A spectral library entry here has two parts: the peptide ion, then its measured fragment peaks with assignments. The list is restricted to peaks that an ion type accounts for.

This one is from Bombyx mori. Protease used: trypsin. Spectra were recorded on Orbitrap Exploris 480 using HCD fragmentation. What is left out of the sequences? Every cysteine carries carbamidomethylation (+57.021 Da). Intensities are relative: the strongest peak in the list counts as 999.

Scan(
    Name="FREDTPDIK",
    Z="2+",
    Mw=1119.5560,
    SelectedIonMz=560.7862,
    peaks={120.081: (85, "imm. F"), 129.102: (243, "y1-H2O"), 130.086: (199, "y1-NH3"), 147.113: (372, "y1"), 213.087: (76, "int(PD)"), 242.187: (36, "y2-H2O"), 260.197: (343, "y2"), 287.151: (42, "b2-NH3"), 304.178: (18, "b2"), 314.136: (12, "int(DTP)"), 373.680: (11, "b6²⁺"), 416.194: (10, "b3-NH3"), 472.277: (26, "y4"), 548.247: (181, "b4"), 573.326: (26, "y5"), 621.303: (15, "a5"), 631.284: (17, "b5-H2O"), 632.275: (16, "b5-NH3"), 649.296: (138, "b5"), 843.372: (18, "b7-H2O"), 861.375: (999, "b7"), 946.461: (15, "a8"), 974.459: (73, "b8")}
)
Certainty: firm, 99%